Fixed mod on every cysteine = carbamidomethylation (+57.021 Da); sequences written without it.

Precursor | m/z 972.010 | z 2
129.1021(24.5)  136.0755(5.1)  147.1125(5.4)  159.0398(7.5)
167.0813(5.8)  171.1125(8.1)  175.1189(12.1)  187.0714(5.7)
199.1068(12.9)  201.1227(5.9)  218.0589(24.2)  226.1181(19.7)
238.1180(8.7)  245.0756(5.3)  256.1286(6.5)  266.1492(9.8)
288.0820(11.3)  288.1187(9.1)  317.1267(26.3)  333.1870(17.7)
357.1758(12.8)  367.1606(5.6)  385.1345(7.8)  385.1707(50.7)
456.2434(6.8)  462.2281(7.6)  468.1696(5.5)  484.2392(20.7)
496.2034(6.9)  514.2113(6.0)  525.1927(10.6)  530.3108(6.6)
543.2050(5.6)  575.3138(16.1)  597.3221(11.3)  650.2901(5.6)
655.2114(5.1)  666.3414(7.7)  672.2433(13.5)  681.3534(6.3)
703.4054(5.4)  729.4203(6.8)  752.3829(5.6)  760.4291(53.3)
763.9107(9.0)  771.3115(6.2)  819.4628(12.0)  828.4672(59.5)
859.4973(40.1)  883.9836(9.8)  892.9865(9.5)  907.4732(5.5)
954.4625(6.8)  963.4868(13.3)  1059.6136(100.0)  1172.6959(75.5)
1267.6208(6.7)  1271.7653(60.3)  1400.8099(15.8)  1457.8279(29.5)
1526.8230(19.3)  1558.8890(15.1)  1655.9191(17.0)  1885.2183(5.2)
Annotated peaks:
175.1189: y1
333.1870: y3
462.2281: y4
575.3138: y5
703.4054: y6
760.4291: y7
859.4973: y8
1059.6136: y10
530.3108: y10^2
1172.6959: y11
1271.7653: y12
1400.8099: y13
1457.8279: y14
729.4203: y14^2
1558.8890: y15
1655.9191: y16
828.4672: y16^2
892.9865: y17^2
159.0398: b1
288.0820: b2
385.1345: b3
543.2050: b5
672.2433: b6
771.3115: b7
819.4628: y16-18^2
883.9836: y17-18^2
468.1696: b4-18
525.1927: b5-18
963.4868: precursor-17^2
171.1125: int. PT-28
187.0714: int. GE
199.1068: int. PT
201.1227: int. LS
238.1180: int. PTG-18
256.1286: int. PTG
288.1187: int. TGE
385.1707: int. EPTG
484.2392: int. PTGEV
597.3221: int. PTGEVL
Candidates:
1. [Carbamyl]-DEPTGEVLSLVGKLEGTR | near certain
Calculated mass: 1942.0007 Da | Intensity explained: 76% | Bond coverage: 15 of 17 | From protein: U5 small nuclear ribonucleoprotein 200 kDa helicase (SNRNP200, O75643) | Position in protein: 34-51 | Organism: Homo sapiens | Order taken from the database: S9-L10, G16-T17

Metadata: Material from Homo sapiens was analysed. Sample conditions: clinical group: histologically normal; time: fetal; material: testis; extract: basic reversed-phase peptide fractionation; method: basic reversed-phase fractionation, LTQ Orbitrap Elite; fraction: 09. Cleavage enzyme: trypsin. Which fragmentation method? HCD.